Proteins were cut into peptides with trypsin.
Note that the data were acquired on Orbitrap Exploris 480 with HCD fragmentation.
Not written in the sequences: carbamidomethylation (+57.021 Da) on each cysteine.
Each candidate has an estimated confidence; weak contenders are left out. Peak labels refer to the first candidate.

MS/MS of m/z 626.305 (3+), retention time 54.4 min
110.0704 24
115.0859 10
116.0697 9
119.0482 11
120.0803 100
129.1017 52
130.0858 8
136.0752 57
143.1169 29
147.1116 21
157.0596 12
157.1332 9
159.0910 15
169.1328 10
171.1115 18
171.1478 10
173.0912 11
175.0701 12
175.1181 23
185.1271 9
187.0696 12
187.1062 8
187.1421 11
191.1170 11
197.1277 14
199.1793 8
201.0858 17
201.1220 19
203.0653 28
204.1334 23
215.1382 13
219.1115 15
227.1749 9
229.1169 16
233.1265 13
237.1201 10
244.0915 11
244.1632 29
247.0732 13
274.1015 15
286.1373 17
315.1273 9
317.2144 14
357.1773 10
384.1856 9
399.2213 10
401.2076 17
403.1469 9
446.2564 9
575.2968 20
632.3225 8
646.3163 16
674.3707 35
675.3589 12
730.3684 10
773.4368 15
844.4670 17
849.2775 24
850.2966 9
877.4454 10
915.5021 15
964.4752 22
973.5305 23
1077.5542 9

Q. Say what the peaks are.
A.
- 129.1017: y1-18
- 674.3707: y6
- 849.2775: b8
- 204.1334: y2
- 147.1116: y1
- 575.2968: y5
- 844.4670: y8
- 915.5021: y9
- 773.4368: y7
- 317.2144: y3
- 247.0732: b2
- 399.2213: AVVE internal
- 446.2564: y4
- 130.0858: y1-17
- 187.1062: y2-17

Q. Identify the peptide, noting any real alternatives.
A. MDVGSDEDIAAVVEELGK
Certainty: fairly high
Lower-ranked matches: none in contention

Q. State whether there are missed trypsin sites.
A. No, none.